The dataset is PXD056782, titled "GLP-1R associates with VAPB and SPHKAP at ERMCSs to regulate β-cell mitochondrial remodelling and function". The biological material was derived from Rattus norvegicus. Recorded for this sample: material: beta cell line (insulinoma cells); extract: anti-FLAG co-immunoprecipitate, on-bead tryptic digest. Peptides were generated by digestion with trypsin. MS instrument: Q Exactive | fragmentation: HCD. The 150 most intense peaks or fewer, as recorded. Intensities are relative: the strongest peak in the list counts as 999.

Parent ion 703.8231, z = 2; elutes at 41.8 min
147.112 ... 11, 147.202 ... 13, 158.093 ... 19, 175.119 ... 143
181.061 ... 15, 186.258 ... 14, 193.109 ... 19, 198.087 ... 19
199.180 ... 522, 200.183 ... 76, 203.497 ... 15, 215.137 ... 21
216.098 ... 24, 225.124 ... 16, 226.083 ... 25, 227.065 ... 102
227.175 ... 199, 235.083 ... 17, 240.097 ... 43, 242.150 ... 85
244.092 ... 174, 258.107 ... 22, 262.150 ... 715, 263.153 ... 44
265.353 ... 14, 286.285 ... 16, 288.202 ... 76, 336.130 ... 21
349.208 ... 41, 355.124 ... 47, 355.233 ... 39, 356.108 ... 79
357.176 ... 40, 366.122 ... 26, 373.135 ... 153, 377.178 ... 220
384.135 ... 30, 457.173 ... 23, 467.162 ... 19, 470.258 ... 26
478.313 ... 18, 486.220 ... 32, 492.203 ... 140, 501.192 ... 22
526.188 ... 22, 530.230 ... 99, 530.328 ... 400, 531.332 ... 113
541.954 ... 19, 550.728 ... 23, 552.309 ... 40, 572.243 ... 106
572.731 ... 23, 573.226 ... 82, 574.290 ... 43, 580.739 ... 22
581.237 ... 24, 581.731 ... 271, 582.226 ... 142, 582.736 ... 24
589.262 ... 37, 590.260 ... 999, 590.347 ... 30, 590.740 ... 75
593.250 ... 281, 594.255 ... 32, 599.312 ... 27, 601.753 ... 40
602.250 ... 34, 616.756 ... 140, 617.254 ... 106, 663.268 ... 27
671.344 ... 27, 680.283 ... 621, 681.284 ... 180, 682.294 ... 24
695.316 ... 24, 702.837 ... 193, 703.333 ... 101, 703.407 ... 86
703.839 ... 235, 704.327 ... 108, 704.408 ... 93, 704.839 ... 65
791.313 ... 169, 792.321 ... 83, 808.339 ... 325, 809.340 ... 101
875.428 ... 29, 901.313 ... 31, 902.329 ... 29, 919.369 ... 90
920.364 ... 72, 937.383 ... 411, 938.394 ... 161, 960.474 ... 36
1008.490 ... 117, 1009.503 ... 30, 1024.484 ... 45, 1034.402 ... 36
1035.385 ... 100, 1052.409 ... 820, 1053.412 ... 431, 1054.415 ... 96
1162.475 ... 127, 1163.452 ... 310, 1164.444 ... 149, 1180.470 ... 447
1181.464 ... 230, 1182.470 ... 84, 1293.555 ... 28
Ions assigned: {"175.119": "y1+ +R", "262.150": "y2+ +S", "377.178": "y3+ +D", "492.203": "y4+ +D", "593.250": "y5+ +T", "680.283": "y6+ +S", "808.339": "y7+ +Q", "937.383": "y8+ +E", "1052.409": "y9+ +D", "1180.470": "y10+ +Q", "590.740": "y10++", "1293.555": "y11+ +L", "227.175": "b2+ +LL", "355.233": "b3+ +Q", "470.258": "b4+ +D", "158.093": "y1-NH3+", "791.313": "y7-NH3+", "919.369": "y8-H2O+", "1034.402": "y9-H2O+", "1035.385": "y9-NH3+", "1163.452": "y10-NH3+", "581.731": "y10-H2O++", "199.180": "a2+", "695.316": "precursor-NH3++", "198.087": "QS-H2O internal", "216.098": "QS internal", "240.097": "EQ-H2O internal", "242.150": "LQ internal", "244.092": "QD internal", "258.107": "EQ internal", "355.124": "QDE-H2O internal", "357.176": "LQD internal", "373.135": "QDE internal", "486.220": "LQDE internal", "501.192": "QDEQ internal", "200.183": "a2+ iso1", "263.153": "y2+ iso1", "594.255": "y5+ iso1", "681.284": "y6+ iso1", "792.321": "y7-NH3+ iso1", "809.340": "y7+ iso1", "920.364": "y8-H2O+ iso1", "938.394": "y8+ iso1", "1053.412": "y9+ iso1", "1054.415": "y9+ iso2", "1181.464": "y10+ iso1", "1182.470": "y10+ iso2"}
Ranking:
1) LLQDEQSTDDSR | 0.99
Modifications: none
Theoretical neutral mass: 1405.6321 Da
Share of listed intensity explained: 63%
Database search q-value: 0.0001
Source protein: Coiled coil domain containing 88A (Ccdc88a, A0ABK0LW68)
Organism: Rattus norvegicus
Residues the ladder does not order: none